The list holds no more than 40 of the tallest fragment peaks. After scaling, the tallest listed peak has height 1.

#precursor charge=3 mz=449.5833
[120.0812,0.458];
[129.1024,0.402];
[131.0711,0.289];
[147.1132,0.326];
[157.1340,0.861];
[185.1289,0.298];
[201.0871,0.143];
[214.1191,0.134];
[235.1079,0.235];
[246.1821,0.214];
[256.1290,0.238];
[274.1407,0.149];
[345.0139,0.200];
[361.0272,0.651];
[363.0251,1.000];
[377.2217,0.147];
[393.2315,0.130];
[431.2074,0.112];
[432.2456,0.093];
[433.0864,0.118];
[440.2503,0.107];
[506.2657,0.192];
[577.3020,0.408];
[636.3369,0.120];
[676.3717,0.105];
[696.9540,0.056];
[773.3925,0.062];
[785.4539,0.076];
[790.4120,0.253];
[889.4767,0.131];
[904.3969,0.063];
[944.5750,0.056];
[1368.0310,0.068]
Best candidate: AISSVVNVAEMVK - almost certain, 99%
Modified residues: none | Monoisotopic mass: 1345.7275 Da | Precursor error: +0.4 ppm | From protein: DNA/RNA-binding protein ALBA2 (ALBA2, Q8IDN4) | Location: 48-60 | Residues whose order the peaks leave open: A1-I2, S3-V5
Peak annotations: 147.1132 y_1; 246.1821 y_2; 377.2217 y_3; 506.2657 y_4; 577.3020 y_5; 676.3717 y_6; 790.4120 y_7; 889.4767 y_8; 185.1289 b_2; 129.1024 y_1-H2O; 773.3925 y_7-NH3; 440.2503 b_5-H2O; 157.1340 a_2; 256.1290 int(SSV-H2O); 274.1407 int(SSV)

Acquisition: Material from Plasmodium falciparum 3D7 was analysed. Recorded for this sample: strain: 3D7. Protease for the digest: trypsin. Acquisition: HCD on Q Exactive HF-X.